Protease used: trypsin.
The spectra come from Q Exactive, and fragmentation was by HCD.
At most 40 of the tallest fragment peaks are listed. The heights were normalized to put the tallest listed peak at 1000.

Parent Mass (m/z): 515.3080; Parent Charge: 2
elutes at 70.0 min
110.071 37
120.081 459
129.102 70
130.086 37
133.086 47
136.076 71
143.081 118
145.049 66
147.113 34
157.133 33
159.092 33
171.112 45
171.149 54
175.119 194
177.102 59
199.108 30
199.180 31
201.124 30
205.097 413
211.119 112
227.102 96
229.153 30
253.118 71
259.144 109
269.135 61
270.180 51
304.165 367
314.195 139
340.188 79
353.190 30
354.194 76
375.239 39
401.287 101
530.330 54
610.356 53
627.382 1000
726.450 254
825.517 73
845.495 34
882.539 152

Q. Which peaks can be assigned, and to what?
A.
627.38,y5
120.08,imm(F)
205.10,b2
304.17,b3
726.45,y6
175.12,y1
882.54,y8
314.20,y5++
401.29,y3
227.10,internal PE
340.19,internal PEI
825.52,y7
177.10,a2
530.33,y4
610.36,y5-NH3
199.11,internal PE-CO

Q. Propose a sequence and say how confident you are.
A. FGVVPEILR
Reliability: 99%

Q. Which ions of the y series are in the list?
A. y1, y3, y4, y5, y6, y7 and y8.

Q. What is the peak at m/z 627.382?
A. mz=627.382; ion=y5; description=the last 5 residues (PEILR), charge 1+

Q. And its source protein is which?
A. Nucleolar protein 56 (Nop56, Q8IGT5), residues 116 to 124.